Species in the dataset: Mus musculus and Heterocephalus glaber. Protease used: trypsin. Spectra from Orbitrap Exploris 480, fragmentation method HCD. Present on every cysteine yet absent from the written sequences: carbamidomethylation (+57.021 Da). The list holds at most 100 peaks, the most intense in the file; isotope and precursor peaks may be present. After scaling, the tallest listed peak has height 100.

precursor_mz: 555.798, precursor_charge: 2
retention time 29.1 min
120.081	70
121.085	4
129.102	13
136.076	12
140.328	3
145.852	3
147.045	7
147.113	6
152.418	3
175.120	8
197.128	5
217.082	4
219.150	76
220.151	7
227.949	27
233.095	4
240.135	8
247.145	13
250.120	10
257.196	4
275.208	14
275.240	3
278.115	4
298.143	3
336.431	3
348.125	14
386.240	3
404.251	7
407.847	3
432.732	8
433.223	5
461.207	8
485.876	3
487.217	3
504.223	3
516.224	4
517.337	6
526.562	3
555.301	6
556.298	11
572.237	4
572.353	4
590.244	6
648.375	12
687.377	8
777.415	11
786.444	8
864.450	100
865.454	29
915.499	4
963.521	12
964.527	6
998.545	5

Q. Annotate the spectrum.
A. 147.11 [y1 +K] | 275.21 [y2 +K] | 404.25 [y3 +E] | 517.34 [y4 +L] | 648.38 [y5 +M] | 777.42 [y6 +E] | 864.45 [y7 +S] | 432.73 [y7++] | 963.52 [y8 +V] | 247.15 [b2 +FV] | 129.10 [y1-H2O] | 257.20 [y2-H2O] | 386.24 [y3-H2O] | 219.15 [a2] | 217.08 [int. SE] | 348.13 [int. SEM] | 461.21 [int. SEML] | 120.08 [imm(F)] | 121.09 [imm(F) M+1] | 220.15 [a2 M+1] | 865.45 [y7 M+1] | 964.53 [y8 M+1]

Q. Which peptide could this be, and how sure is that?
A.
1) FVSEMLEKK: 99%

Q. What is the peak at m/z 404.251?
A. m/z 404.251 is assigned as y3, that is, the last 3 residues (EKK), charge 1+.

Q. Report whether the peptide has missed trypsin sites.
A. 1 missed, following K8.

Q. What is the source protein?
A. Guanine deaminase (Gda, A0AAX6NWD1, Heterocephalus glaber), residues 270 to 278 (shared; other genes: 1).

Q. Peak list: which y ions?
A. y1, y2, y3, y4, y5, y6, y7 and y8.